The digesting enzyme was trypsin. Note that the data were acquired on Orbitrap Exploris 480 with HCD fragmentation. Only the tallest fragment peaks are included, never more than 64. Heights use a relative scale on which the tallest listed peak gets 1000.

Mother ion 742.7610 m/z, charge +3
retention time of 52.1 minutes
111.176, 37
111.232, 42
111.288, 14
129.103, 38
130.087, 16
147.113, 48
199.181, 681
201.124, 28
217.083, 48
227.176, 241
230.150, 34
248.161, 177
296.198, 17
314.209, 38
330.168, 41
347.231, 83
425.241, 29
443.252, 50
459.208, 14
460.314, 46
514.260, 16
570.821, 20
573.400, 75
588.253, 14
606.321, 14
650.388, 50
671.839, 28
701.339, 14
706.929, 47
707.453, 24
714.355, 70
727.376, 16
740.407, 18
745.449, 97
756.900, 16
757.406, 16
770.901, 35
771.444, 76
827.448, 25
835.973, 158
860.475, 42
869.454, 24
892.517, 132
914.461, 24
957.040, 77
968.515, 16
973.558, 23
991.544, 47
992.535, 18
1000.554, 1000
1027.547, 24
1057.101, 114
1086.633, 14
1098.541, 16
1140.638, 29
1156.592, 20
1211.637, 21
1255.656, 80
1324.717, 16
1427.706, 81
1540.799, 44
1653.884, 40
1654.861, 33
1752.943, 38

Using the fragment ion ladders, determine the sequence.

The precursor ion (m/z 742.7610, charge 3+) has a neutral mass of 2225.261 Da.

In the y series, reading runs from the C-terminus and begins at water plus a proton (19.018):
y1 147.113: +128.095 = K
y2 248.161: +101.048 = T
y3 347.231: +99.070 = V
y4 460.314: +113.083 = L/I
y5 573.400: +113.086 = L/I
y7 745.449: +172.049 = a gap that fits D + G (order open)
y8 860.475: +115.026 = D
y9 973.558: +113.083 = L/I
y10 1086.633: +113.075 = L/I
Last y ion to whole peptide (MH+): 1139.64 = residues not identified by this step

b ladder as read from the N-terminus, with a proton (1.007) as the base:
b2 227.176: +226.169 = possibly L/I + L/I
b3 314.209: +87.033 = S
b4 443.252: +129.043 = E
b? 1140.638: +697.386 = residues not identified by this step
b? 1653.884: +513.246 = residues not identified by this step

From these steps alone: <226.169>SE<697.386>LLD<172.049>LLVTK. Read L as L or I.

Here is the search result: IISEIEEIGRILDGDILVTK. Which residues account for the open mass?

II accounts for the 226.169 gap (calc. 226.168).
IEEIGR accounts for the 697.386 gap (calc. 697.376).
GD accounts for the 172.049 gap (calc. 172.048).
Calculated mass 2225.252 Da; observed 2225.261 Da.

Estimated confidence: confident, 99%
Ion assignments: {"y18^2": 1000.554, "a2": 199.181, "b2": 227.176, "y2": 248.161, "y15^2": 835.973, "y16^2": 892.517, "y19^2": 1057.101, "y7": 745.449, "y3": 347.231, "y17^2": 957.040, "y14^2": 771.444, "y5": 573.400, "y12^2": 650.388, "b4": 443.252, "internal-SE": 217.083, "y1": 147.113, "y18-H2O^2": 991.544, "y13^2": 706.929, "y4": 460.314, "y8": 860.475, "internal-ISE": 330.168, "b15": 1653.884, "b3": 314.209, "y1-H2O": 129.103, "y2-H2O": 230.150, "b4-H2O": 425.241, "b10": 1140.638, "internal-IS": 201.124, "b15^2": 827.448, "y9": 973.558, "b10^2": 570.821, "b3-H2O": 296.198, "y1-NH3": 130.087, "y10": 1086.633, "internal-SEIE": 459.208}